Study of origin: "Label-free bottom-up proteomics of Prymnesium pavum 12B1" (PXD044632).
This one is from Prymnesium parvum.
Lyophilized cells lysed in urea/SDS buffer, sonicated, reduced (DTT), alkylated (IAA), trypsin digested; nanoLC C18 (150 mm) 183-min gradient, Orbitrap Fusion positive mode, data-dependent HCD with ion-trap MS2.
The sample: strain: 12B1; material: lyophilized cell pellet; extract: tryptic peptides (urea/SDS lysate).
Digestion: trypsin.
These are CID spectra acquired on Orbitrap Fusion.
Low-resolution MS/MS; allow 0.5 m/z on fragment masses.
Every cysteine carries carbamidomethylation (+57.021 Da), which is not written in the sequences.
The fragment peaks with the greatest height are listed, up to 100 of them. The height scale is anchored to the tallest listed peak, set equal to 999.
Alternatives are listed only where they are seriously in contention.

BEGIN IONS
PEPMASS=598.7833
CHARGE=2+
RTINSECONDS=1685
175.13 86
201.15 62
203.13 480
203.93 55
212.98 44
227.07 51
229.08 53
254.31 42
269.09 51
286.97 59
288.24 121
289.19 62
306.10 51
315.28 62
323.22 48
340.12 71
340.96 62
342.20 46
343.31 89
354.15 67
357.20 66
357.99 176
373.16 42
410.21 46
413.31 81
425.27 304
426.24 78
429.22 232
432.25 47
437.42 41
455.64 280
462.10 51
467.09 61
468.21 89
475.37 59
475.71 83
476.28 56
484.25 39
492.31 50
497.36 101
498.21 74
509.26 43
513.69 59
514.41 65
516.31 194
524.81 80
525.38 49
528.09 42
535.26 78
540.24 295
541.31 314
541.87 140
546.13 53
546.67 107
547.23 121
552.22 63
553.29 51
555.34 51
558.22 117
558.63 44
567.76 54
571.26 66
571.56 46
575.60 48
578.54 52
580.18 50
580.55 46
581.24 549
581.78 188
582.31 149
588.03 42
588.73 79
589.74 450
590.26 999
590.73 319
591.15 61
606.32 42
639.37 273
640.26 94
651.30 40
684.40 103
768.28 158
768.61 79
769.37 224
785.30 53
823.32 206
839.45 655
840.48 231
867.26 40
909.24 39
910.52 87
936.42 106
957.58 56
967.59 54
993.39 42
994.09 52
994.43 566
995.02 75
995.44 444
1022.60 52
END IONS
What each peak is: 590.26 is precursor-H2O 2+ | 839.45 is y7 | 541.31 is y9 2+ | 425.27 is y3 | 540.24 is y4 or b5-H2O | 639.37 is y5 | 429.22 is b4 | 840.48 is y7 iso1 | 768.28 is y6 | 288.24 is y2 | 558.22 is b5 | 175.13 is y1 | 426.24 is y3 iso1 | 340.12 is b3-H2O | 967.59 is y8 | 1022.60 is b9 | 212.98 is b2-NH3
Possible sequences:
1. DNQAEVDHLR | 0.99
Mods: none
Precursor mass error: -5.1 ppm
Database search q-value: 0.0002
Protein match: Dynein-1, subspecies f (AB1Y20_002408, A0AB34JBM8)
Location: 2521-2530
Species: Prymnesium parvum